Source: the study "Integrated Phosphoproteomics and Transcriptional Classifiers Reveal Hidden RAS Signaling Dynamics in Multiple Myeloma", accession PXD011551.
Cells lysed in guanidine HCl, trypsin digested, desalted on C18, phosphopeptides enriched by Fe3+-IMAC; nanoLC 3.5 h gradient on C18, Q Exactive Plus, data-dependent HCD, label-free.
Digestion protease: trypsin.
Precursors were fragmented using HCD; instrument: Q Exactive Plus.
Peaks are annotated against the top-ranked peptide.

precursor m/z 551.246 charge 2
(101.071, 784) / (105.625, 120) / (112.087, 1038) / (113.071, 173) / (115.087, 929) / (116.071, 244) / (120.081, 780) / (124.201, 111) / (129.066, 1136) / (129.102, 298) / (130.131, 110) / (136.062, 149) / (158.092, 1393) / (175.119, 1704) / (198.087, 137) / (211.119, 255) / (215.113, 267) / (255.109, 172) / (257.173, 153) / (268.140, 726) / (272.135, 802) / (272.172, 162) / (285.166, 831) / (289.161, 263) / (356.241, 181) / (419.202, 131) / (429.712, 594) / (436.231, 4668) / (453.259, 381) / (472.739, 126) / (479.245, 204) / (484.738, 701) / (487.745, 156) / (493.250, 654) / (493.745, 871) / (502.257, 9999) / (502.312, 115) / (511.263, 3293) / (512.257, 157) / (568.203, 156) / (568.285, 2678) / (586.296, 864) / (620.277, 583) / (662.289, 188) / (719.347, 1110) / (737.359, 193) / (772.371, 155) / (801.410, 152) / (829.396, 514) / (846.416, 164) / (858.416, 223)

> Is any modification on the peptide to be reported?
Yes, record phosphorylation on S5.

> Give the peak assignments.
m/z 175.119: y1
m/z 289.161: y3
m/z 436.231: y4
m/z 129.066: b2
m/z 285.166: b3
m/z 158.092: y1-NH3
m/z 215.113: y2-NH3
m/z 272.135: y3-NH3
m/z 419.202: y4-NH3
m/z 620.277: y6-H3PO4
m/z 719.347: y7-H3PO4
m/z 268.140: b3-NH3
m/z 453.259: b5-H3PO4
m/z 568.285: b6-H3PO4
m/z 772.371: b8-H3PO4
m/z 829.396: b9-H3PO4
m/z 101.071: a2
m/z 257.173: a3
m/z 502.257: precursor-H3PO4++
m/z 112.087: imm R-NH3
m/z 120.081: imm F

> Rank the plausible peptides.
GARVS[+79.9663]DFGGR - 0.99